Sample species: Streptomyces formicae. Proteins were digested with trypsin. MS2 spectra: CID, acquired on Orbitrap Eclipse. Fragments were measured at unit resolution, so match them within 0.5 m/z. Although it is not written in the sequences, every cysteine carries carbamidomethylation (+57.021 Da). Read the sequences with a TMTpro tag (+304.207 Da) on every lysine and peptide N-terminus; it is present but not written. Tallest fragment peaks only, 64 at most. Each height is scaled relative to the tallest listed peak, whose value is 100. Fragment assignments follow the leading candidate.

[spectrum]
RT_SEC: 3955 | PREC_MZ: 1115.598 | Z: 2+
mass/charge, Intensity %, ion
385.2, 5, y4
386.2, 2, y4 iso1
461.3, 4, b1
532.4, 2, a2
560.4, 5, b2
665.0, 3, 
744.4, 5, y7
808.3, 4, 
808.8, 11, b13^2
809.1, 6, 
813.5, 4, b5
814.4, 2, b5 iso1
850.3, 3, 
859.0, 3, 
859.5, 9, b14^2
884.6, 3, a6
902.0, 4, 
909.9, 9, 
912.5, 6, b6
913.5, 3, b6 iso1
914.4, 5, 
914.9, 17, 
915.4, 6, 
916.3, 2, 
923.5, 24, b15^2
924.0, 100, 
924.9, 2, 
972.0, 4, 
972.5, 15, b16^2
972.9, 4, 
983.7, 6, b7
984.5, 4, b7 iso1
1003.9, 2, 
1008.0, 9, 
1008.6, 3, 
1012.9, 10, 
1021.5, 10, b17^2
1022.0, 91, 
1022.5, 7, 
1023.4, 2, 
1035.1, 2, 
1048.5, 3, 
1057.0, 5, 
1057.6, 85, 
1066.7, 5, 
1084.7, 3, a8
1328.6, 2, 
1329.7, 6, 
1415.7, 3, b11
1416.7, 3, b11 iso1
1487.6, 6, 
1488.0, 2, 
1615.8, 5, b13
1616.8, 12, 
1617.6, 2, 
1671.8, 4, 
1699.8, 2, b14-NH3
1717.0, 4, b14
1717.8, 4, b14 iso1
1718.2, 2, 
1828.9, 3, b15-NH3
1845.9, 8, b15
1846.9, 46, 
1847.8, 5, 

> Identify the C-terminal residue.
Valine [V].

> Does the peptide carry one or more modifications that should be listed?
No, none to report.

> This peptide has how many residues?
Its length is 19 residues.

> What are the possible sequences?
RVPGVVAESESAETEPVAV
Confidence in the match: 99%